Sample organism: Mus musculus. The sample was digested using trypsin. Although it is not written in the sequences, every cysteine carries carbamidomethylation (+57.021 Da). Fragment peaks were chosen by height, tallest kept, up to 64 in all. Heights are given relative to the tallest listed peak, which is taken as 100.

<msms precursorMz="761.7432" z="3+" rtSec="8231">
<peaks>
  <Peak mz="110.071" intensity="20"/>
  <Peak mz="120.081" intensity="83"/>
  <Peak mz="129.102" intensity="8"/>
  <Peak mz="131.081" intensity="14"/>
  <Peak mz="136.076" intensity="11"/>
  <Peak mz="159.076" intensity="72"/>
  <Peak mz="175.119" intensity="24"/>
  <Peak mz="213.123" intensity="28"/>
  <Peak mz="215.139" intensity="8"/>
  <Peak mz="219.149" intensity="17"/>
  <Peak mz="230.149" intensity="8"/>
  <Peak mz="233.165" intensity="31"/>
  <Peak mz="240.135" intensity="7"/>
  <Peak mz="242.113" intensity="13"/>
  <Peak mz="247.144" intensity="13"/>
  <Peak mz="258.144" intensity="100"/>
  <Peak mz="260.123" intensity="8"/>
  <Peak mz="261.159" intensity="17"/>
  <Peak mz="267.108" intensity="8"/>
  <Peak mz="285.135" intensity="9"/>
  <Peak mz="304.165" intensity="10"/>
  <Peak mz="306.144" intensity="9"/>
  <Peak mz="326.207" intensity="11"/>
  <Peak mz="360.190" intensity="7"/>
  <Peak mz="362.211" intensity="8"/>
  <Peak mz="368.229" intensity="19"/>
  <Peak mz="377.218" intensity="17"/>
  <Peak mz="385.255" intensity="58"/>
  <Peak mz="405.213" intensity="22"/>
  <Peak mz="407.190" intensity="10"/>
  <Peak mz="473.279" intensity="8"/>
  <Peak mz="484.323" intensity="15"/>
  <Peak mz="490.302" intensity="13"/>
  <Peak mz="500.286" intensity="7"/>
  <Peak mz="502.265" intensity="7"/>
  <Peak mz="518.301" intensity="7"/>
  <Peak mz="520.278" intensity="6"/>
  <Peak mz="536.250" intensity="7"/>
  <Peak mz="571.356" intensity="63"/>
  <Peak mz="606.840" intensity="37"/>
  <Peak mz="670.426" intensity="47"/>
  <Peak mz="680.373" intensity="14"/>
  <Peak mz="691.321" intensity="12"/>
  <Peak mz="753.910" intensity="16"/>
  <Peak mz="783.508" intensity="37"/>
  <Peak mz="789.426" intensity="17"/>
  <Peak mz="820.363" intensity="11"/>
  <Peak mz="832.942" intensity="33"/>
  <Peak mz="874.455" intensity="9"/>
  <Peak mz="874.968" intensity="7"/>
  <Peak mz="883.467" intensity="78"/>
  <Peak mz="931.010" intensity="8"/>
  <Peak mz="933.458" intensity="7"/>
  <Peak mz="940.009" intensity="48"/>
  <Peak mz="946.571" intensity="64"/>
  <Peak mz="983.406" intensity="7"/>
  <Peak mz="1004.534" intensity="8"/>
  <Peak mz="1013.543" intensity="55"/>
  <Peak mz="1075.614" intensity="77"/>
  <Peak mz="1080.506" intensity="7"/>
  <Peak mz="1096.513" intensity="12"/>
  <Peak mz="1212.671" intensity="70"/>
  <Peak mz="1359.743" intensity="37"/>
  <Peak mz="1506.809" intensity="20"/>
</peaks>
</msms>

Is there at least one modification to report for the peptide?
No, there is none to report.

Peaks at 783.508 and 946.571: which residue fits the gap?
The separation is 163.063, consistent with tyrosine (Y) at residue mass 163.063.

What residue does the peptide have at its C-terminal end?
Arginine (R).

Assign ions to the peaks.
110.071 [H immonium], 120.081 [F immonium], 131.081 [a_2], 136.076 [Y immonium], 159.076 [b_2], 175.119 [y_1], 215.139 [int(LT)], 219.149 [int(VF-CO)], 230.149 [a_3], 233.165 [int(FL-CO)], 240.135 [b_3-H2O], 242.113 [int(TSA-H2O)], 247.144 [int(VF)], 258.144 [b_3], 260.123 [int(TSA)], 261.159 [int(FL)], 267.108 [int(HE)], 285.135 [int(FH)], 304.165 [int(GVF)], 306.144 [int(SAF)], 368.229 [y_3-NH3], 377.218 [a_4], 385.255 [y_3], 405.213 [b_4], 407.190 [int(TSAF)], 484.323 [y_4], 490.302 [a_5], 500.286 [b_5-H2O], 518.301 [b_5], 571.356 [y_5], 606.840 [y_10++], 670.426 [y_6], 680.373 [y_11++], 753.910 [y_12++], 783.508 [y_7], 789.426 [y_13++], 832.942 [y_14++], 874.455 [y_15-H2O++], 883.467 [y_15++], 931.010 [y_16-H2O++], 940.009 [y_16++], 946.571 [y_8], 1004.534 [y_17-H2O++], 1013.543 [y_17++], 1075.614 [y_9], 1212.671 [y_10], 1359.743 [y_11], 1506.809 [y_12]

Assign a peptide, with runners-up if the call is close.
1. TGVFLTSAFFHEYLVSVPLR | confident, 99%

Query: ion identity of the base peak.
That's b_3 at m/z 258.144, in other words the first 3 residues (TGV), charge 1+.

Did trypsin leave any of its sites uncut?
No missed sites.

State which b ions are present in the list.
b2, b3, b4 and b5.

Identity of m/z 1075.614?
That's y_9 at m/z 1075.614, in other words the last 9 residues (EYLVSVPLR), charge 1+.